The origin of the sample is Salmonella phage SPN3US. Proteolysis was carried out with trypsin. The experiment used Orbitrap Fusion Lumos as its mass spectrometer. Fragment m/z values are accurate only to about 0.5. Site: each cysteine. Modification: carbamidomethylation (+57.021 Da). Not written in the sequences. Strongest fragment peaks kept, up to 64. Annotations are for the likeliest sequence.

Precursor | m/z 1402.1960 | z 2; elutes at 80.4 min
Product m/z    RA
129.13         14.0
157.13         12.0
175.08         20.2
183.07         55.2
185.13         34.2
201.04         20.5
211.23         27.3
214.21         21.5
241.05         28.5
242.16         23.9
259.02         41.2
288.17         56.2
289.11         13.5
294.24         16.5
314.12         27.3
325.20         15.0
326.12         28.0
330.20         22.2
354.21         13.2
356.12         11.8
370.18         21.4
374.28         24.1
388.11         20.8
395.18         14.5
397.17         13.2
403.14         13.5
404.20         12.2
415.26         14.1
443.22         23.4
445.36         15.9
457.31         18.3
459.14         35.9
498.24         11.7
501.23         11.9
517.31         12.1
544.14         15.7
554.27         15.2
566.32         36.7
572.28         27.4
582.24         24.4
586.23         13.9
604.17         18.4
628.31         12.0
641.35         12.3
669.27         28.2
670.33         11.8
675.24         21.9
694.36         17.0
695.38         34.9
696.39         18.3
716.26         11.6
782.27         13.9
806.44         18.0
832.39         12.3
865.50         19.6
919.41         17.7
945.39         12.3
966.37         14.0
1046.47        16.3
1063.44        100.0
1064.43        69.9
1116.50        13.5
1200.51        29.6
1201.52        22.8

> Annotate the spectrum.
* 1063.44 = y(10)
* 1064.43 = y(10) iso1
* 566.32 = y(5)
* 695.38 = y(6)
* 185.13 = b(2)
* 1200.51 = y(11)
* 669.27 = b(6)
* 572.28 = b(5)
* 314.12 = b(3)
* 443.22 = b(4)
* 1201.52 = y(11) iso1
* 865.50 = y(8)
* 696.39 = y(6) iso1
* 294.24 = y(2)
* 1046.47 = b(9)
* 554.27 = b(5)-H2O
* 395.18 = y(3)
* 415.26 = a(4)
* 129.13 = y(1)-H2O
* 966.37 = y(9)
* 782.27 = b(7)
* 945.39 = b(8)
* 641.35 = a(6)
* 157.13 = a(2)
* 670.33 = b(6) iso1

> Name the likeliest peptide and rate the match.
1. IAEEEPIYTEAMIIHPTGLEGNTFK (prob. 0.99)

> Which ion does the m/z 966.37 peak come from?
The peak at m/z 966.37 is y(9): the last 9 residues (TGLEGNTFK), charge 1+.

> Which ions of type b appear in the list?
b2, b3, b4, b5, b6, b7, b8 and b9.